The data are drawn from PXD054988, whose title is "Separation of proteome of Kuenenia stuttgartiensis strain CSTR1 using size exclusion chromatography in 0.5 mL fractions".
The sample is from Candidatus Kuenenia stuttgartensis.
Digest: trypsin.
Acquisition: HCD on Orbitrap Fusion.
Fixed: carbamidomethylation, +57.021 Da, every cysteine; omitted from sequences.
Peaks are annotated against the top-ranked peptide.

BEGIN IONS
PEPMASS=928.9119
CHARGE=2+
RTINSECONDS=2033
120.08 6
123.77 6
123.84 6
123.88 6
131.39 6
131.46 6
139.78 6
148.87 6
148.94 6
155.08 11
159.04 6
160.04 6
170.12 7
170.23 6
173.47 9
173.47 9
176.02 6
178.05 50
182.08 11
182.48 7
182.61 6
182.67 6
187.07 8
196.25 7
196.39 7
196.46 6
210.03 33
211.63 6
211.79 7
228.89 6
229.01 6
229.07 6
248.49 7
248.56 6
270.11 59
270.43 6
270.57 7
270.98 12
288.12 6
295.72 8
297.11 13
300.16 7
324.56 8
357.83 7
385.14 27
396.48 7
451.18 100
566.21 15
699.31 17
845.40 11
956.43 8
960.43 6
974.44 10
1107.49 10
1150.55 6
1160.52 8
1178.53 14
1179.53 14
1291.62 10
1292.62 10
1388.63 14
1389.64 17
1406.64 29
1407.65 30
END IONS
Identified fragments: 182.08 y1; 297.11 y2; 451.18 y4; 566.21 y5; 187.07 b2; 300.16 b3; 845.40 b7; 974.44 b8; 1178.53 b10; 1291.62 b11; 1406.64 b12; 956.43 b8-H2O; 1160.52 b10-H2O; 1388.63 b12-H2O; 270.11 internal-DPG; 385.14 internal-DPGD; 120.08 imm F; 1179.53 b10 isotope; 1292.62 b11 isotope; 1389.64 b12-H2O isotope; 1407.65 b12 isotope
Best candidate: EGIFNFHEGFIDPGDY, probability 0.99
Mods: none | Monoisotopic mass: 1855.8053 Da | Precursor error: +2.1 ppm | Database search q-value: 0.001 | Protein match: LL-diaminopimelate aminotransferase (dapC, Q1Q3U7) | Location: 105-120 | Taxon: Kuenenia stuttgartiensis | Specificity: one end was not made by the enzyme | Residues the ladder does not order: E1-G2, F4-H7, G9-F10, P13-G14